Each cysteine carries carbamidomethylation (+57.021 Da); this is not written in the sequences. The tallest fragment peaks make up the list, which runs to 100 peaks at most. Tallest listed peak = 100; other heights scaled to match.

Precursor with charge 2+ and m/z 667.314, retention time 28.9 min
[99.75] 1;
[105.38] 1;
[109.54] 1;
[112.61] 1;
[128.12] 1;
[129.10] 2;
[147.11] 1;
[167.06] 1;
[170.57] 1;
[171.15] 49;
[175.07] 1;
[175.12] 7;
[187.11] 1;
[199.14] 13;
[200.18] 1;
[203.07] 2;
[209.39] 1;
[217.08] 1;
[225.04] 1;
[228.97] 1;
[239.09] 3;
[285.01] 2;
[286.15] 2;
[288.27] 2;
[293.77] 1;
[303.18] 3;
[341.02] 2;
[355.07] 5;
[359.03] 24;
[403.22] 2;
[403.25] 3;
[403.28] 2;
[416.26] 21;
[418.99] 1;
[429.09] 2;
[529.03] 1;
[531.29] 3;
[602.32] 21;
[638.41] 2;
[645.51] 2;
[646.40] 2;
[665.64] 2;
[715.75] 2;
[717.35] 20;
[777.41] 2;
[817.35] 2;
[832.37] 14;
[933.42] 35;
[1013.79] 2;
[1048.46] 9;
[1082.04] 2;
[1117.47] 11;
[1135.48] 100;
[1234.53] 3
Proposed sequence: VVSDTDDADLQR
How sure: 99%
Mods: none
Theoretical neutral mass: 1332.6157 Da
Share of listed intensity explained: 78%
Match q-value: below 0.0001
From protein: Eukaryotic translation initiation factor 2 subunit 1 (Q95W35)
Location: 275-286
Protein's organism: Schistosoma mansoni
Observed mass: 1332.613 Da
Fragment matches:
171.15 a2
175.07 int SD-CO
175.12 y1
187.11 int VS
199.14 b2
203.07 int SD
217.08 int DT
286.15 y2-NH3
303.18 y2
416.26 y3
531.29 y4
602.32 y5
717.35 y6
832.37 y7
933.42 y8
1048.46 y9
1117.47 y10-H2O
1135.48 y10

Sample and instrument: The sample is from Schistosoma mansoni. The sample: material: esophageal fragment of adult worm; time: adult, 45 days after mouse infection. The proteins were cleaved with trypsin. Tandem mass spectra were obtained on Q Exactive HF.